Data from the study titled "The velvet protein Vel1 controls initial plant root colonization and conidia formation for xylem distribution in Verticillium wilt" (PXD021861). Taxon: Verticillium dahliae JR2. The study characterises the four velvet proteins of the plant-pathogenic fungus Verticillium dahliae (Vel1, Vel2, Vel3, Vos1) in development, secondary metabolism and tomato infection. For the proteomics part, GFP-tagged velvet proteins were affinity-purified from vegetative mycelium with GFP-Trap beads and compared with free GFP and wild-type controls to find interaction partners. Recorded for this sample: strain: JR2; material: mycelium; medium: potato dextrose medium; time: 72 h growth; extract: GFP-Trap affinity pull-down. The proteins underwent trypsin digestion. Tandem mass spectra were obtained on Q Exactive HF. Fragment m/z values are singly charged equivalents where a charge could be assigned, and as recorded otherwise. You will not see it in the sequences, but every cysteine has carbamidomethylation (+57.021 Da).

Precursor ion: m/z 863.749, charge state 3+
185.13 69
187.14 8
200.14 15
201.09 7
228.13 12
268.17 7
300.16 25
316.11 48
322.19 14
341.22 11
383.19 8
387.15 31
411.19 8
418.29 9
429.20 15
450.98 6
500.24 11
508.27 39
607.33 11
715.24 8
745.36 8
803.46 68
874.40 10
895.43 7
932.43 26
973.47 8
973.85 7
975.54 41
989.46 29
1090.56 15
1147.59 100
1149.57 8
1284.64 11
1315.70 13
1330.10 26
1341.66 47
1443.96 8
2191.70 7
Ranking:
* LAEDALLDDYEGHGDTAPVVWFR (prob. 0.98)
PTMs: none | Chemical formula: C117H169N29O38 | Monoisotopic mass: 2588.2183 Da | Share of listed intensity explained: 74% | Measured neutral mass: 2588.225 Da | Stretches of unproven order: L1-A2, E3-D4, D8-E11, T16-A17, P18-V19, F22-R23
Interpreted peaks: 185.13 (b2), 201.09 (internal AE), 268.17 (internal APV), 300.16 (internal DAL), 316.11 (internal AED), 322.19 (y2), 387.15 (internal AEDA), 411.19 (b4-H2O), 429.20 (b4), 500.24 (b5), 508.27 (y3), 607.33 (y4), 803.46 (y6), 932.43 (y16^2), 975.54 (y8), 1090.56 (y9), 1147.59 (y10), 1284.64 (y11), 1341.66 (y12)